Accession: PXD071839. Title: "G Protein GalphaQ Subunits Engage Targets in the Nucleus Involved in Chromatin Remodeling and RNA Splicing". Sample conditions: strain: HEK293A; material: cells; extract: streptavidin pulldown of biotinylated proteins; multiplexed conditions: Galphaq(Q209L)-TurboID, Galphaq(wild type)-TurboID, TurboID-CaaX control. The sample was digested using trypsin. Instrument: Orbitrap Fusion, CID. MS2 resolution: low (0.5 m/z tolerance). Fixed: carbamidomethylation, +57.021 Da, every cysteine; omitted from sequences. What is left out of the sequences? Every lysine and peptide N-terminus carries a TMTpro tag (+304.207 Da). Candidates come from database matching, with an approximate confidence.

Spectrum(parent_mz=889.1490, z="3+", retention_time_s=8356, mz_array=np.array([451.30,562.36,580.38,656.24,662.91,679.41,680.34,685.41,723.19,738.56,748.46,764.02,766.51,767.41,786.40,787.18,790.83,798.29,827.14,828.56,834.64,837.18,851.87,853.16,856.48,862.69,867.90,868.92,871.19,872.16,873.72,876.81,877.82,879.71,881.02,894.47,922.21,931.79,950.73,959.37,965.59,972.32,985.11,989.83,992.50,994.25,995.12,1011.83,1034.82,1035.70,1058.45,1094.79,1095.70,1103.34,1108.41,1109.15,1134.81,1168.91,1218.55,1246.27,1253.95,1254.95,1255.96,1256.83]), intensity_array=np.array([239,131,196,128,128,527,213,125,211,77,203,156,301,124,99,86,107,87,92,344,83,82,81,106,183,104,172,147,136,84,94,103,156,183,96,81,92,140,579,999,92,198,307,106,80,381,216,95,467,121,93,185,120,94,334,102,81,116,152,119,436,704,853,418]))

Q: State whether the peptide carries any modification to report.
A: No, nothing to report.

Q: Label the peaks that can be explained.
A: 950.73 b(11)++ | 679.41 y(3) | 994.25 b(12)++ | 828.56 b(9)++ | 1108.41 b(14)++ | 985.11 b(12)-H2O++ | 766.51 y(4) | 451.30 y(1) | 680.34 y(3) 13C | 748.46 y(4)-H2O | 972.32 y(11)++ | 580.38 y(2) | 764.02 b(8)++ | 767.41 y(4) 13C | 786.40 y(8)++ | 965.59 b(6)

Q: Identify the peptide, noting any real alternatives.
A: GDMDELEKEMLSVEK (0.99)